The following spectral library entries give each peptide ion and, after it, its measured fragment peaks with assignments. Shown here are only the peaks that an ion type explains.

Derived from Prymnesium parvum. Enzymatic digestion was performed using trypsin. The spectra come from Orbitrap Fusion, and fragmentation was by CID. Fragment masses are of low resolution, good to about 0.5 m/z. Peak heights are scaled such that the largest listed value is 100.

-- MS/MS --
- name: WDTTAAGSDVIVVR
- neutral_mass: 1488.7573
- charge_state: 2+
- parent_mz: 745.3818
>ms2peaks
274.2|10 y2
373.3|13 y3
403.2|9 b3
486.3|24 b4-H2O
557.3|17 b5-H2O
575.3|19 b5
628.3|14 b6-H2O
646.3|33 b6
685.4|9 b7-H2O
703.3|11 b7
736.4|100 precursor-H2O²⁺
787.5|17 y7
844.5|80 y8
915.6|77 y9
986.7|26 y10
1087.7|14 y11
1188.7|17 y12
Reliability: near certain